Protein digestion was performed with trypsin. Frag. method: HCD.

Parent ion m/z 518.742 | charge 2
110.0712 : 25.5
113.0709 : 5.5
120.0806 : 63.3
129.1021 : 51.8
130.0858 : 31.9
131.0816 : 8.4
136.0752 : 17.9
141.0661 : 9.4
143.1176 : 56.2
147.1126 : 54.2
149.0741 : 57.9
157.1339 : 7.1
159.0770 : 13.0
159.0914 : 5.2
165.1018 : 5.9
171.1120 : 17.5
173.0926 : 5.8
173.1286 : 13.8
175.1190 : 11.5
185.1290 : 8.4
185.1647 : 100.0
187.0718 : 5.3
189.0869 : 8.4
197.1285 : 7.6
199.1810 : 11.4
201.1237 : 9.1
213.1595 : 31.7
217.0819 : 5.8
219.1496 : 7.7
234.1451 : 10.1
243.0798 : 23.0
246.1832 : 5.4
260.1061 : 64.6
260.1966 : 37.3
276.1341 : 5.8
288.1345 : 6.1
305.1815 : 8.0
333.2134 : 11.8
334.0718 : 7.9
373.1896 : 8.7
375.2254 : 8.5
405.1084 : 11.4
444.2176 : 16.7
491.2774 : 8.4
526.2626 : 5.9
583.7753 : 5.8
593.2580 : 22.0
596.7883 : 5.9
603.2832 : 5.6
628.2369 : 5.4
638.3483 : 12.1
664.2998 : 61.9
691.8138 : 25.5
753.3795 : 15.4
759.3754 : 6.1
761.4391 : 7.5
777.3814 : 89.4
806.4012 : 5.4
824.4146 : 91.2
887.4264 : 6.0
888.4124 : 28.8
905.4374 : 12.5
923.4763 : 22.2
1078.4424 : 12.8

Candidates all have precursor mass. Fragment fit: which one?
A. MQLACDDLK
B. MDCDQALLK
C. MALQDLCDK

Which one? A, MQLACDDLK.

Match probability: 99%
Fragment assignments: y1+ (147.1126) | y2+ (260.1966) | y3+ (375.2254) | y5+ (593.2580) | y6+ (664.2998) | y7+ (777.3814) | y8+ (905.4374) | b2+ (260.1061) | b3+ (373.1896) | y1-H2O+ (129.1021) | y1-NH3+ (130.0858) | y7-H2O+ (759.3754) | y8-H2O+ (887.4264) | y8-NH3+ (888.4124) | y8-H2O++ (444.2176) | b2-NH3+ (243.0798) | internal CDD (334.0718) | internal ACDD (405.1084)